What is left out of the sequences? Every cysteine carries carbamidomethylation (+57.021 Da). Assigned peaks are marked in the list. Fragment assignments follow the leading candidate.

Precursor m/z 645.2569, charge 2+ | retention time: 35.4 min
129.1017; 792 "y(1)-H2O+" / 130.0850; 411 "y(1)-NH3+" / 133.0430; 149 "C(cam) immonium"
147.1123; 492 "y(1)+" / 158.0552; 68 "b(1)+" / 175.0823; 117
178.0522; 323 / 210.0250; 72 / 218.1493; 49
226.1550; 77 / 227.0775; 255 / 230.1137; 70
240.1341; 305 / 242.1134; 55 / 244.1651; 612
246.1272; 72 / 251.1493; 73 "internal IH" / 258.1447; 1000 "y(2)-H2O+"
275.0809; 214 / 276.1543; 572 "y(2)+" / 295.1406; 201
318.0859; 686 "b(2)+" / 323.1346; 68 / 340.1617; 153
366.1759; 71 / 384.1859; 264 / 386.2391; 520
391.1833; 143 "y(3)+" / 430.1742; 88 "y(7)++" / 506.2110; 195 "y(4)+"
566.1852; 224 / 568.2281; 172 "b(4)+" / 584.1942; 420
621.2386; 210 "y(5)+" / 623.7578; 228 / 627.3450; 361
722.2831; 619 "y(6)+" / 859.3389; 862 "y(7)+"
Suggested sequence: (carb)-NCIHTDDDEK
How sure: high
Not ruled out: none
Mods: carbamylation on the N-terminus
Molecular formula: C49H76N16O23S
Precursor error: +0.2 ppm
Intensity explained: 58%
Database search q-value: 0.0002
From protein: Sulfide:quinone oxidoreductase, mitochondrial (SQOR, Q9Y6N5)
Protein's organism: Homo sapiens
Measured neutral mass: 1288.499 Da
Residues the ladder does not order: none

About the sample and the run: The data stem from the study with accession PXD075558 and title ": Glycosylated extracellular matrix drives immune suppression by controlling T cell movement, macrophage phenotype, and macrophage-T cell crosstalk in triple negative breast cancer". Sample species: Homo sapiens. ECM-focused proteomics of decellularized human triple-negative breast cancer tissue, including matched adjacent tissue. The digest was prepared with trypsin. Spectrometer: Q Exactive.